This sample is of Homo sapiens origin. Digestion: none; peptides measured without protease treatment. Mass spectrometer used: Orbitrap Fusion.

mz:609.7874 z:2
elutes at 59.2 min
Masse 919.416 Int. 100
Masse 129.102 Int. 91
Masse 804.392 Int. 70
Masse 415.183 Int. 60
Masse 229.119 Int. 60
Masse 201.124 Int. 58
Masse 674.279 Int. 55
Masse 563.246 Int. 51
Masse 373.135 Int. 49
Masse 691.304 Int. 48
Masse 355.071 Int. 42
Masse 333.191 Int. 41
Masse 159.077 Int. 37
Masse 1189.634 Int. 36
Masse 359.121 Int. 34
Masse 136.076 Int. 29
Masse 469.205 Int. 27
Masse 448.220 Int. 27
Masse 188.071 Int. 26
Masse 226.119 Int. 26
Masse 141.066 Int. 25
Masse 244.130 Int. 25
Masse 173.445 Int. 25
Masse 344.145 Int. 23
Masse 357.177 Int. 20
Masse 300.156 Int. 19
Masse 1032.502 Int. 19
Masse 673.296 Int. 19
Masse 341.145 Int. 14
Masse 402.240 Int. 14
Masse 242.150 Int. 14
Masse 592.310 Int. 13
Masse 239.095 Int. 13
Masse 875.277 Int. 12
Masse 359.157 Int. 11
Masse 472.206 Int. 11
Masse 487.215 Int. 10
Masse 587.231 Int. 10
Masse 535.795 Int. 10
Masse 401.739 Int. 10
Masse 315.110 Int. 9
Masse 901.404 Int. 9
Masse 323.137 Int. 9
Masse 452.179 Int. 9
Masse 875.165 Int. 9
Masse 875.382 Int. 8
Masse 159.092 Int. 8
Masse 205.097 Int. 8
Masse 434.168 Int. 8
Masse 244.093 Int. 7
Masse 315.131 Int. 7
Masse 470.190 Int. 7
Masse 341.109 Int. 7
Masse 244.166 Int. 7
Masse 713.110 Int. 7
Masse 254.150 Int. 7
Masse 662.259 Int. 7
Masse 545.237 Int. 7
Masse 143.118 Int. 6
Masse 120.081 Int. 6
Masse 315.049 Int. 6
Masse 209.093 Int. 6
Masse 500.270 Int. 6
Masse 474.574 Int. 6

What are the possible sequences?
ADIDIQDDKW
Confidence: 99%
Next best: none

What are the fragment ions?
y_1 205.097; y_2 333.191; y_3 448.220; y_4 563.246; y_5 691.304; y_6 804.392; y_7 919.416; y_8 1032.502; b_3 300.156; b_4 415.183; y_4-18 545.237; y_5-18 673.296; y_5-17 674.279; y_7-18 901.404; a_2 159.077; internal DID 344.145; internal DIQ 357.177; internal QDD 359.121; internal DDK 359.157; internal DIQD 472.206; internal QDDK 487.215; imm. W 159.092

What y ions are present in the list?
y1, y2, y3, y4, y5, y6, y7 and y8.